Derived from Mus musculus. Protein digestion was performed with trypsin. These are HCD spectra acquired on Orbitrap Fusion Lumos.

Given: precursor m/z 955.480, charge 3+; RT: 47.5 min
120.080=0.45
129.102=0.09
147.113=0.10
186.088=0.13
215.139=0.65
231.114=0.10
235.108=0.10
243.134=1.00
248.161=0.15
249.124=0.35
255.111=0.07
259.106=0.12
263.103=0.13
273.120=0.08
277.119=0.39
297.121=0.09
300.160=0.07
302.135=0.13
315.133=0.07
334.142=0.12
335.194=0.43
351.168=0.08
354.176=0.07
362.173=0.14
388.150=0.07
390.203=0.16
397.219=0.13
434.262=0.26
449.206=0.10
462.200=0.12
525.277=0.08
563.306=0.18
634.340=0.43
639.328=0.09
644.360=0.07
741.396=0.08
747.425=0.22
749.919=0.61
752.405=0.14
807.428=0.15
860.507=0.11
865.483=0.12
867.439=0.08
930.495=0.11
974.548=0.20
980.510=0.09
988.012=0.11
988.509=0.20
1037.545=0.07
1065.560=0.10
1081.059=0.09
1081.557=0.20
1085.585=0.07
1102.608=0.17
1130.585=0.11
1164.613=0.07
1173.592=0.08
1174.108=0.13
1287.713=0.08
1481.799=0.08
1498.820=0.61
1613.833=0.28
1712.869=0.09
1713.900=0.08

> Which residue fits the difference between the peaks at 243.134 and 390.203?
gap=147.069; residue=phenylalanine (F); residue mass=147.068

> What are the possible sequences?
{"IEFEGQSVDFVDPNK(cam)QNLIAEVSTK": "good"}

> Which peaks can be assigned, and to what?
y1 (147.11); y2 (248.16); y3 (335.19); y4 (434.26); y5 (563.31); y6 (634.34); y7 (747.43); y8 (860.51); y9 (974.55); y10 (1102.61); y11 (1287.71); y11^2 (644.36); y13 (1498.82); y13^2 (749.92); y14 (1613.83); y14^2 (807.43); y16^2 (930.50); y17^2 (988.01); y18^2 (1037.55); y19^2 (1081.06); y21^2 (1173.59); b2 (243.13); b3 (390.20); y1-H2O (129.10); y10-NH3 (1085.59); y13-NH3 (1481.80); y13-NH3^2 (741.40); a2 (215.14); int. GQ (186.09); int. DF-CO (235.11); int. EF-CO (249.12); int. GQS-H2O (255.11); int. EF-H2O (259.11); int. DF (263.10); int. GQS (273.12); int. EF (277.12); int. SVD (302.14); int. FEG (334.14); int. VDF (362.17); int. PNK(cam) (397.22); int. FEGQ (462.20); int. PNK(cam)Q (525.28); int. PNK(cam)QNL (752.41); Imm-F (120.08); y17^2 13C (988.51); y19^2 13C (1081.56)